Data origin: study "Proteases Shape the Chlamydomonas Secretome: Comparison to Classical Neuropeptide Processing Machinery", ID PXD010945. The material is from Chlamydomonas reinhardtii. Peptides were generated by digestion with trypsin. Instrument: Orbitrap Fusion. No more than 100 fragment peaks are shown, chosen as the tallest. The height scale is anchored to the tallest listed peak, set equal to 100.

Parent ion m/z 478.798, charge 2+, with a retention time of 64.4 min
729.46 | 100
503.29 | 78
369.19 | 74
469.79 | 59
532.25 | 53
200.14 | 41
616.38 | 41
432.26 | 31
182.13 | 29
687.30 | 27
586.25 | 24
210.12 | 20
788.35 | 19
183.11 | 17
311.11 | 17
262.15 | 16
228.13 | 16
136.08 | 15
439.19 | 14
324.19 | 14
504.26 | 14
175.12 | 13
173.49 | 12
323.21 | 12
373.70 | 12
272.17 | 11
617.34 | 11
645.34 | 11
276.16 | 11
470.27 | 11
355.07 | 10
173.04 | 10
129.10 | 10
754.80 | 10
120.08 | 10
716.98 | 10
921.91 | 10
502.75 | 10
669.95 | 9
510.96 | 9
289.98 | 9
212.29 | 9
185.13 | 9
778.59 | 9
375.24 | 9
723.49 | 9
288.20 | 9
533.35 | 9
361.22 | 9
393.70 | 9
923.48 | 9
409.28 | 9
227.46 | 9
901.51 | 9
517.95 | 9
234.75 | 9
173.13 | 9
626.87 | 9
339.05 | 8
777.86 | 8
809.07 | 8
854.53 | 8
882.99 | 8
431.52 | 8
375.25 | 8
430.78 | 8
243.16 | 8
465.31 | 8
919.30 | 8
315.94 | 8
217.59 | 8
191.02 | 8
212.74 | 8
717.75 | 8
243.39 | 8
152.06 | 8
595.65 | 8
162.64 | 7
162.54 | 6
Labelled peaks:
175.12	y1 +R
262.15	y2 +S
361.22	y3 +V
432.26	y4 +A
503.29	y5 +A
616.38	y6 +L
729.46	y7 +L
228.13	b2 +QV
210.12	b2-H2O
323.21	b3-H2O
324.19	b3-NH3
200.14	a2
469.79	prec-H2O 2+
Peptide candidates:
1) QVLLAAVSR (confidence 0.99)
Elemental formula: C42H77N13O12
Theoretical neutral mass: 955.5815 Da
Cleavages seen: 7 of 8
Protein: DSBA-like thioredoxin domain-containing protein (CHLRE_12g553700v5, A0A2K3D5Y7)
Protein positions: 142-150
Protein's organism: Chlamydomonas reinhardtii
Precursor neutral mass: 955.581 Da
Order taken from the database: Q1-V2